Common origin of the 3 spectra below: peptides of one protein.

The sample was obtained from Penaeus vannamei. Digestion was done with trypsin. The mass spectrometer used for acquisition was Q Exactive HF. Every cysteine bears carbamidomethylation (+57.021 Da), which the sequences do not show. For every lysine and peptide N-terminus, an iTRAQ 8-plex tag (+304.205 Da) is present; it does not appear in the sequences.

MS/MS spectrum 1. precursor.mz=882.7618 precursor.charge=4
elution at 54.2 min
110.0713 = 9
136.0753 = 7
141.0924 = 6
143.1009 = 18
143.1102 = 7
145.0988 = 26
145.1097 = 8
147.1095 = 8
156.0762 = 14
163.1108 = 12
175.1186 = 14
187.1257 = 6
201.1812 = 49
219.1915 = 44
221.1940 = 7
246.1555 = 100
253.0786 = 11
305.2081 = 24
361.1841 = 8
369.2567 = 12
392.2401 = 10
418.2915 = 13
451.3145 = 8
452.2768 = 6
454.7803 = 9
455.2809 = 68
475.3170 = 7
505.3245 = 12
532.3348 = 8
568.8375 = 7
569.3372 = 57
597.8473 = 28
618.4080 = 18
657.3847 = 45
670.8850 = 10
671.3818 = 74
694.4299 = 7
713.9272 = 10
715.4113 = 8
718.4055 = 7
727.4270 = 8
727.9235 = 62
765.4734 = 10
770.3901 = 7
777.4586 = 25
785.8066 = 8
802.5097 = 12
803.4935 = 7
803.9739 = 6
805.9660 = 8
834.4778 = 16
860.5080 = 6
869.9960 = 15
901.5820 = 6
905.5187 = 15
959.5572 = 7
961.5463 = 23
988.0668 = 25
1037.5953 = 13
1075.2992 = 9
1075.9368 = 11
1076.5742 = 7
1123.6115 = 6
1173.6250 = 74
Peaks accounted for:
175.1186,y1 +R
246.1555,y2 +A
361.1841,y3 +N(deam)
715.4113,y6 +QII
961.5463,y8 +FV
1076.5742,y9 +D
1173.6250,y10 +P
959.5572,y15^2
988.0668,y16^2 +G
1037.5953,y17^2 +V
369.2567,b1^2 +K
455.2809,b3^2 +GD
569.3372,b5^2 +ID
597.8473,b6^2 +G
671.3818,b7^2 +F
727.9235,b8^2 +L
777.4586,b9^2 +V
805.9660,b10^2 +G
834.4778,b11^2 +G
869.9960,b12^2 +A
905.5187,b13^2 +A
785.8066,b15^3 +LK
Peptide matches: {"KGDIDGFLVGGAALKPDFVQIIN(deam)AR": "high, 98%"}

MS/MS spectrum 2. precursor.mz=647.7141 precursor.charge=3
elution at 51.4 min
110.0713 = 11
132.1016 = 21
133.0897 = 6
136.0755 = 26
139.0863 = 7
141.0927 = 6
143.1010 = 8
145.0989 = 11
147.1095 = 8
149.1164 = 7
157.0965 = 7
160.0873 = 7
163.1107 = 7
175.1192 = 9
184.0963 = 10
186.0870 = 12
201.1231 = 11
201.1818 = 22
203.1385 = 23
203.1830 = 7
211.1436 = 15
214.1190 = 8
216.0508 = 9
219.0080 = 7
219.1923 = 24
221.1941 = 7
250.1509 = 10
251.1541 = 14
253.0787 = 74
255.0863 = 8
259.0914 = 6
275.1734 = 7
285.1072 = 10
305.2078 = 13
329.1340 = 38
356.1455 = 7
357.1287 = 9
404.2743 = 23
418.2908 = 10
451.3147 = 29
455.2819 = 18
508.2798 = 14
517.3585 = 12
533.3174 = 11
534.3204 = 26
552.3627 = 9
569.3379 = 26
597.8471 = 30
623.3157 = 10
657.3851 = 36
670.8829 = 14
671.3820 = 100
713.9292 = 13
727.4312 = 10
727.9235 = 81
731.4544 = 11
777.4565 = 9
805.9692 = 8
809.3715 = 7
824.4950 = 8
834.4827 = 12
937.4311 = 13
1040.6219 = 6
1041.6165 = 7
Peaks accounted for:
132.1016,y1 +L
203.1385,y2 +A
455.2819,b3^2 +KGD
569.3379,b5^2 +ID
597.8471,b6^2 +G
671.3820,b7^2 +F
727.9235,b8^2 +L
777.4565,b9^2 +V
805.9692,b10^2 +G
834.4827,b11^2 +G
186.0870,internal GGA
214.1190,internal VGG
Peptide matches: {"KGDIDGFLVGGAAL": "high, 99%"}

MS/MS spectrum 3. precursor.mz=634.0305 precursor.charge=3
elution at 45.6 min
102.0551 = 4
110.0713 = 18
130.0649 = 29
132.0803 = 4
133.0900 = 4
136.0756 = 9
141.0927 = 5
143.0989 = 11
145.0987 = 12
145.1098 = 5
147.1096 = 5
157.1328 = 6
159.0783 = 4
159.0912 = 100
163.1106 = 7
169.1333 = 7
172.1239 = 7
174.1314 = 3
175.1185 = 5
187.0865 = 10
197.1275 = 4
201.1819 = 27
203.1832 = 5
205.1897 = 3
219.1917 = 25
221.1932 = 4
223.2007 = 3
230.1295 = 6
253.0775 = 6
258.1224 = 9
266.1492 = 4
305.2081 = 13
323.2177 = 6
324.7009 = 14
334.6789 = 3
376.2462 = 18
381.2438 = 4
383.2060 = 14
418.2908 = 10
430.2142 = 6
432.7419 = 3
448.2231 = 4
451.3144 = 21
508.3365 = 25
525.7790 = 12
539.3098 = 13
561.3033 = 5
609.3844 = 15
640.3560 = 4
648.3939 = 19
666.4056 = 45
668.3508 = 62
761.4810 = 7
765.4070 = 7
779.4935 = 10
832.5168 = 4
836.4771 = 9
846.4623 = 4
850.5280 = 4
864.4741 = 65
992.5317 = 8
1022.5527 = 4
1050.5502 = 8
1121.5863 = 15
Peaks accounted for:
451.3144,y1 +K
508.3365,y2 +G
609.3844,y3 +T
666.4056,y4 +G
779.4935,y5 +I
850.5280,y6 +A
376.2462,b1 +A
539.3098,b2 +Y
668.3508,b3 +E
765.4070,b4 +P
864.4741,b5 +V
1050.5502,b6 +W
1121.5863,b7 +A
648.3939,y4-H2O
324.7009,y4-H2O^2
761.4810,y5-H2O
381.2438,y5-H2O^2
832.5168,y6-H2O
846.4623,b5-H2O
640.3560,a3
836.4771,a5
1022.5527,a6
169.1333,internal PV-CO
197.1275,internal PV
230.1295,internal WA-CO
258.1224,internal WA
383.2060,internal PVW
102.0551,Imm-E
136.0756,Imm-Y
159.0912,Imm-W
305.2081,intact tag
Peptide matches: {"AYEPVWAIGTGK": "high, 99%"}

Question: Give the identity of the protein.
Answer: Triosephosphate isomerase (TIM, K0E682).

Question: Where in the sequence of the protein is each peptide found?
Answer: AYEPVWAIGTGK (164-175), KGDIDGFLVGGAAL (224-237), KGDIDGFLVGGAALKPDFVQIINAR (224-248).

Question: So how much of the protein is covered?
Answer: Residue count: 37 covered of 249 total (15%).